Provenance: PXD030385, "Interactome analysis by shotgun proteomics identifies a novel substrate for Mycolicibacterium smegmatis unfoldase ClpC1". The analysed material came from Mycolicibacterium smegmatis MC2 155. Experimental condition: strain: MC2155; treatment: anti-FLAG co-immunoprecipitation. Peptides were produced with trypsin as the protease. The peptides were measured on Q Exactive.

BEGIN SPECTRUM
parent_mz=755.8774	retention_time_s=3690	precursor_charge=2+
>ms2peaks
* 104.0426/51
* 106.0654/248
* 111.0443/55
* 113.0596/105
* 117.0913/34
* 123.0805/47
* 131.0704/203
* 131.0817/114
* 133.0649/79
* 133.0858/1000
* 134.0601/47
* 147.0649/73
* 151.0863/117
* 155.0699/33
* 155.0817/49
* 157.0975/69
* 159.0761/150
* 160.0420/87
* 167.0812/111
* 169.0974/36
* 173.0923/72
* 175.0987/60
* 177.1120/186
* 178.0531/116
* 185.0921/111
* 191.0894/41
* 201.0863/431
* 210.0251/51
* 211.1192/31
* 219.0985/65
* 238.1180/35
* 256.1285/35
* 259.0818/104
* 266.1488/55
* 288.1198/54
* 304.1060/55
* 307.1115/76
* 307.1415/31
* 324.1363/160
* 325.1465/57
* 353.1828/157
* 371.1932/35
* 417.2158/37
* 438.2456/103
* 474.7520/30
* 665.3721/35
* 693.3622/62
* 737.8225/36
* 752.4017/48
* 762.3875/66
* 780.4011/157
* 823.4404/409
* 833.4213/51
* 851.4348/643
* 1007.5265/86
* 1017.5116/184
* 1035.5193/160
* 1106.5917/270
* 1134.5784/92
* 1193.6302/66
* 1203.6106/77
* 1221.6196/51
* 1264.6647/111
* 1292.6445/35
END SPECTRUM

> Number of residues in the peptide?
16 residues long.

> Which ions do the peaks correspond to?
ion	m/z
y2	219.0985
b4	438.2456
b7	693.3622
b8	780.4011
b9	851.4348
b10++	474.7520
b11	1035.5193
b12	1134.5784
b13	1221.6196
b14	1292.6445
y2-H2O	201.0863
b8-H2O	762.3875
b9-H2O	833.4213
b9-H2O++	417.2158
b11-H2O	1017.5116
b13-H2O	1203.6106
a7	665.3721
a8	752.4017
a9	823.4404
a11	1007.5265
a12	1106.5917
a13	1193.6302
a14	1264.6647
internal-PSA-H2O	238.1180
internal-PSA	256.1285
internal-SAE	288.1198
internal-PSVS	371.1932

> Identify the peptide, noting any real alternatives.
[-17.0265]-QVARPSASAPSVSAEA - very high

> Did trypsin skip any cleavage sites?
There are none.

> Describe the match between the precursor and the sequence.
From the calculated m/z, 755.8784, an error of -1.4 ppm follows.

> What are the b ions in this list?
b4, b7, b8, b9, b10, b11, b12, b13 and b14.

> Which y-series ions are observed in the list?
y2.